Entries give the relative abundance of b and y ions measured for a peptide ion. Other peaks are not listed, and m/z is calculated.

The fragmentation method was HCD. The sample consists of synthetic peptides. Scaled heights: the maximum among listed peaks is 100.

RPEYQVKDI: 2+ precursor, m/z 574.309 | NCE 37
* (132.102, 5) "y1"
* (247.129, 8) "y2"
* (254.161, 12) "b2"
* (337.666, 5) "b5^2+"
* (375.224, 14) "y3"
* (383.204, 23) "b3"
* (508.762, 35) "b8^2+"
* (546.267, 31) "b4"
* (674.326, 100) "b5"
* (773.394, 61) "b6"
* (901.489, 16) "b7"
* (1016.516, 6) "b8"

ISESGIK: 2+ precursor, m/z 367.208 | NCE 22
* (147.113, 3) "y1"
* (201.123, 14) "b2"
* (317.218, 2) "y3"
* (404.250, 8) "y4"
* (474.219, 2) "b5"
* (533.293, 28) "y5"
* (620.325, 100) "y6"

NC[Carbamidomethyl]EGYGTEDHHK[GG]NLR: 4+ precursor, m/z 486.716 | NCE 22
* (275.081, 30) "b2"
* (306.839, 7) "y6^3+"
* (388.195, 3) "y8^3+"
* (404.123, 3) "b3"
* (421.878, 12) "y9^3+"
* (440.885, 40) "y10^3+"
* (459.754, 7) "y6^2+"
* (461.145, 15) "b4"
* (495.239, 18) "y11^3+"
* (514.247, 100) "y12^3+"
* (517.268, 16) "y7^2+"
* (557.261, 43) "y13^3+"
* (581.789, 28) "y8^2+"
* (610.604, 36) "y14^3+"
* (632.313, 25) "y9^2+"
* (644.384, 3) "y4"
* (660.824, 70) "y10^2+"
* (681.230, 5) "b6"
* (742.355, 6) "y11^2+"
* (770.866, 9) "y12^2+"

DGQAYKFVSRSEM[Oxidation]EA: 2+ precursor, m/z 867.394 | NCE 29
* (301.114, 80) "b3"
* (366.133, 10) "y3"
* (372.151, 100) "b4"
* (535.215, 30) "b5"
* (600.290, 10) "y10^2+"
* (681.822, 20) "y11^2+"
* (684.831, 20) "b12^2+"
* (717.340, 20) "y12^2+"
* (758.348, 20) "b13^2+"
* (809.880, 90) "y14^2+"
* (810.378, 70) "b7"
* (822.870, 40) "b14^2+"
* (825.341, 50) "y7"
* (909.446, 20) "b8"
* (924.409, 50) "y8"
* (1071.478, 100) "y9"
* (1199.573, 50) "y10"
* (1362.636, 10) "y11"

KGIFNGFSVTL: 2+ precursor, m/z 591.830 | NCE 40
* (132.102, 52) "y1"
* (186.124, 5) "b2"
* (233.150, 100) "y2"
* (299.208, 13) "b3"
* (309.174, 1) "b6^2+"
* (426.224, 3) "b8^2+"
* (446.276, 15) "b4"
* (526.282, 2) "b10^2+"
* (560.319, 7) "b5"
* (617.341, 21) "b6"
* (764.409, 18) "b7"
* (851.441, 30) "b8"
* (950.509, 13) "b9"
* (1051.557, 2) "b10"

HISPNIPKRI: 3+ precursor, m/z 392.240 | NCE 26
* (251.150, 12) "b2"
* (257.179, 25) "y4^2+"
* (275.143, 6) "b5^2+"
* (288.203, 2) "y2"
* (313.721, 2) "y5^2+"
* (338.182, 13) "b3"
* (416.298, 7) "y3"
* (419.269, 13) "y7^2+"
* (435.235, 4) "b4"
* (462.785, 20) "y8^2+"
* (513.351, 100) "y4"
* (519.327, 6) "y9^2+"
* (549.278, 64) "b5"
* (626.435, 4) "y5"
* (662.362, 5) "b6"
* (740.478, 3) "y6"
* (837.531, 2) "y7"

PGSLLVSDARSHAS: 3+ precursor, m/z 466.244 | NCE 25
* (106.050, 14) "y1"
* (155.081, 28) "b2"
* (177.087, 26) "y2"
* (242.114, 16) "b3"
* (314.662, 100) "y6^2+"
* (355.198, 16) "b4"
* (372.175, 3) "y7^2+"
* (401.178, 1) "y4"
* (415.691, 17) "y8^2+"
* (465.225, 34) "y9^2+"
* (468.282, 33) "b5"
* (498.777, 3) "b10^2+"
* (521.767, 36) "y10^2+"
* (542.293, 4) "b11^2+"
* (557.279, 3) "y5"
* (567.350, 8) "b6"
* (578.309, 17) "y11^2+"
* (610.823, 45) "b12^2+"
* (621.826, 41) "y12^2+"
* (628.316, 8) "y6"
* (646.341, 3) "b13^2+"
* (650.336, 80) "y13^2+"
* (654.382, 1) "b7"
* (743.343, 7) "y7"
* (769.409, 16) "b8"
* (830.375, 26) "y8"
* (929.444, 11) "y9"
* (1042.528, 3) "y10"

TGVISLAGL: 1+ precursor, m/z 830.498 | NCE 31
* (132.102, 5) "y1"
* (159.076, 8) "b2"
* (189.123, 8) "y2"
* (258.145, 100) "b3"
* (260.160, 26) "y3"
* (371.229, 28) "b4"
* (458.261, 49) "b5"
* (460.277, 12) "y5"
* (571.345, 13) "b6"
* (642.382, 18) "b7"

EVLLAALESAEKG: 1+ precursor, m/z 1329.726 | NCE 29
* (204.134, 7) "y2"
* (229.118, 8) "b2"
* (333.177, 4) "y3"
* (342.202, 25) "b3"
* (404.214, 5) "y4"
* (455.286, 25) "b4"
* (491.246, 40) "y5"
* (526.324, 43) "b5"
* (597.361, 100) "b6"
* (620.289, 34) "y6"
* (710.445, 55) "b7"
* (733.373, 32) "y7"
* (804.410, 31) "y8"
* (839.487, 44) "b8"
* (875.447, 23) "y9"
* (926.519, 20) "b9"
* (988.531, 15) "y10"
* (997.556, 8) "b10"
* (1101.615, 14) "y11"
* (1126.599, 16) "b11"
* (1200.683, 3) "y12"
* (1254.694, 3) "b12"